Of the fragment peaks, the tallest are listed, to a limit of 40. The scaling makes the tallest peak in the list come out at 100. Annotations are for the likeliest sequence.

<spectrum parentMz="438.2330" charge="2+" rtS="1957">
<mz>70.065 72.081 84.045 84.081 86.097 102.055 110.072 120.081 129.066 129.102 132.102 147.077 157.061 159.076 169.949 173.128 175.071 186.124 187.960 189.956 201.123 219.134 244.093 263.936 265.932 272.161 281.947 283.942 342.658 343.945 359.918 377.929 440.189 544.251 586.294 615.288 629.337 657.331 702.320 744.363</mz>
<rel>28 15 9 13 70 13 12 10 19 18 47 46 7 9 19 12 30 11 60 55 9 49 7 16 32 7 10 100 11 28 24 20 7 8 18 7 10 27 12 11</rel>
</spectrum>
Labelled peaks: 132.102 y1 +L, 219.134 y2 +S, 159.076 b2 +SA, 586.294 b6, 657.331 b7 +A, 744.363 b8 +S, 201.123 y2-H2O, 272.161 y3-H2O, 629.337 a7, 84.045 imm E-H2O, 86.097 imm L/I, 102.055 imm E
Best match: SAREAAASL 0.98
Precursor mass error: +0.7 ppm | Intensity explained: 30% | Backbone bonds with an ion: 4 of 8 | Residues the ladder does not order: S1-A2, R3-A6

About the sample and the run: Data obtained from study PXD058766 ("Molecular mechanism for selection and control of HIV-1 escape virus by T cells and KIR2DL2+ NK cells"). The study covers Homo sapiens and Human immunodeficiency virus 1. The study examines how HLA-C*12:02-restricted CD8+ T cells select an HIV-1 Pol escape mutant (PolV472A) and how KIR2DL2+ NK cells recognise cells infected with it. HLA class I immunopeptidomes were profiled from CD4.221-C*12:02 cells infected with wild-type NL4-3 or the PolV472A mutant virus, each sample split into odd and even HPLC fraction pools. Conditions of this sample: strain: CD4.221-C*12:02; material: B lymphoblastoid cells; treatment: HIV-1 NL4-3 PolV472A infection; genotype: virus Pol V472A mutant; time: 3 days post infection; extract: HLA class I peptides (W6/32 immunoprecipitation); fraction: even fraction pool. Enzyme: none (no digestion step). What were the spectra measured on? Q Exactive HF.